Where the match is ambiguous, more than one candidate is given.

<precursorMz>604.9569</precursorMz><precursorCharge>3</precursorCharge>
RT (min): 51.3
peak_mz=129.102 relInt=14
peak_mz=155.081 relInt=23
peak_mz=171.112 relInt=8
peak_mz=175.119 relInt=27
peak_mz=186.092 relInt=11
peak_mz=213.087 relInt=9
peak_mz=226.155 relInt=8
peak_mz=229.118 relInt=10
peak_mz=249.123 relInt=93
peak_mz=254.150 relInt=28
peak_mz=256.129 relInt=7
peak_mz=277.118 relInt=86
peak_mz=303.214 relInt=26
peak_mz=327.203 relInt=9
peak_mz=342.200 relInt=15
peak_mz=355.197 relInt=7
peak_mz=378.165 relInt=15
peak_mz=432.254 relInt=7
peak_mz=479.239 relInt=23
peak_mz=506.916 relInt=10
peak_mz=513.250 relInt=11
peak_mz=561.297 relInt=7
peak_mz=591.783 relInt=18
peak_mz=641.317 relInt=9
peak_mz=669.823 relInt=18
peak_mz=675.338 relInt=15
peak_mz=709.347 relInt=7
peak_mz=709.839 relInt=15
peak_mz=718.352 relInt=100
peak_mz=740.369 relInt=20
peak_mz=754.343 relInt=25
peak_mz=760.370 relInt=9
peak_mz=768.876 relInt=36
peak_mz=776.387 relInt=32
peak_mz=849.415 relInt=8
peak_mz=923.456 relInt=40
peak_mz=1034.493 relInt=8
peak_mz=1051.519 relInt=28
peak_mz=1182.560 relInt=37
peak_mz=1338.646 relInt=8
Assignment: FETPGVMQFTNEEKR
Confidence in the match: 0.99
Mods: none; Chemical formula: C79H121N21O26S; Calculated monoisotopic mass: 1811.8512 Da; Mass error: -1.3 ppm
Fragment assignments: 718.352 = y12++ | 249.123 = a2+ | 277.118 = b2+ | 923.456 = y7+ | 1182.560 = y9+ | 768.876 = y13++ | 776.387 = y6+ | 254.150 = internal-PGV | 1051.519 = y8+ | 175.119 = y1+ | 303.214 = y2+ | 479.239 = y12+++ | 155.081 = internal-PG | 669.823 = y11++ | 591.783 = y9++ | 675.338 = y5+ | 709.839 = y12-NH3++ | 378.165 = b3+ | 513.250 = internal-PGVMQ | 641.317 = y10++ | 760.370 = y13-NH3++ | 1034.493 = y8-NH3+ | 1338.646 = y11+ | 432.254 = y3+ | 561.297 = y4+ | 709.347 = y12-H2O++ | 256.129 = internal-TPG | 355.197 = internal-TPGV

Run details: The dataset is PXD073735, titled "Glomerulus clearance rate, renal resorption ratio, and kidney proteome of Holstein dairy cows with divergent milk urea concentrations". The sample was prepared from Bos taurus. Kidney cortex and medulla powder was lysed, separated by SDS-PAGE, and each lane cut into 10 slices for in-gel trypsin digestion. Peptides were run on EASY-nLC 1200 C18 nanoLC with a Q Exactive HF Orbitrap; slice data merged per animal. Enzyme used for proteolysis: trypsin. Instrument: Q Exactive HF.